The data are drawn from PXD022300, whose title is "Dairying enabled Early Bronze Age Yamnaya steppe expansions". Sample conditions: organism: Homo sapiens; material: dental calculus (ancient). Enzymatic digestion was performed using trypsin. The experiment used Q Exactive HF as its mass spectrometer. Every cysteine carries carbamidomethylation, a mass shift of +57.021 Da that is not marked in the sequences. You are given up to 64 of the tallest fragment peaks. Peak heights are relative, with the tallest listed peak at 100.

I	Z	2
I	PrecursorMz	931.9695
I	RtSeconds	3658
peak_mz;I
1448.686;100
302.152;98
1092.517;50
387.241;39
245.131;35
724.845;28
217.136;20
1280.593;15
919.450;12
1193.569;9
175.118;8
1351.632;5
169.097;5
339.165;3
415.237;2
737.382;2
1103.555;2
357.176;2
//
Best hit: MLGLPASTPEEGVEAYAK
Posterior probability: 0.90
Modified residues: none
Monoisotopic mass: 1861.9132 Da
Mass error: +6.1 ppm
Residues the ladder does not order: M1-L2, P9-E11, G12-K18
Peak labels: {"1448.686": "y14", "302.152": "b3", "1092.517": "y10", "387.241": "a4", "245.131": "b2", "724.845": "y14++", "217.136": "a2", "1280.593": "y12", "1193.569": "y11", "1351.632": "y13", "169.097": "internal PA", "415.237": "b4", "737.382": "y7", "357.176": "internal PAST"}